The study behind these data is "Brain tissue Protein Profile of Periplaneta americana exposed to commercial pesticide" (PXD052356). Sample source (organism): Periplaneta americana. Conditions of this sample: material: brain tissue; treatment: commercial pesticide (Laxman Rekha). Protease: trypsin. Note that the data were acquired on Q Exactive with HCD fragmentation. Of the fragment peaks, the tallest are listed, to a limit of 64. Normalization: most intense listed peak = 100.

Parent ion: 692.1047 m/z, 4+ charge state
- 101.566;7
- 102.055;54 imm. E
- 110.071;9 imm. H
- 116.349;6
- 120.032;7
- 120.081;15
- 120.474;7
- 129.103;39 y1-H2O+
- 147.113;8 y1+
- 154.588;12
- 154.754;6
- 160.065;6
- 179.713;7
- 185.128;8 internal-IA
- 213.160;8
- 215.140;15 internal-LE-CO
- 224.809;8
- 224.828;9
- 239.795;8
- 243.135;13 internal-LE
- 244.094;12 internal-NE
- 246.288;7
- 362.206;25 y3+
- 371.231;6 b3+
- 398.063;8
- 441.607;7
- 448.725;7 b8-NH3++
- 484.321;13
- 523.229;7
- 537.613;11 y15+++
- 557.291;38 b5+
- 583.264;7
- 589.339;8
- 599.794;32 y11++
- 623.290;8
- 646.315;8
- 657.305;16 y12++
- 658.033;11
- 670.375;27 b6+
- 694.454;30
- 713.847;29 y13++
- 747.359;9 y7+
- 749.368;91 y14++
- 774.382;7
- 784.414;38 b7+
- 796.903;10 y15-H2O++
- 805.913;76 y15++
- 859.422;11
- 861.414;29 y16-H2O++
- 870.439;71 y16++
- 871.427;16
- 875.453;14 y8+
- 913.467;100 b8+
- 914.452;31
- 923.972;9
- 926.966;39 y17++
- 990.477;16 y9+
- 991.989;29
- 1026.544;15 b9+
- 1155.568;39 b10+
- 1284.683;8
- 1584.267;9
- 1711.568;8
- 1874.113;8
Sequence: KLEADINELEIALDHAN[+0.9840]KANAESQK
Assignment confidence: 0.98
Other candidates: -
PTMs: deamidation on N17; Chemical formula: C117H193N33O44; Monoisotopic mass: 2764.3879 Da; Matched intensity: 72%; Bond coverage: 16 of 24; Protein match: Myosin heavy chain, muscle (ANN_16030, A0ABQ8SHU0); Position in protein: 2301-2325; Residues the ladder does not order: K1-E3, A4-D5, H15-A16, A19-E22, S23-Q24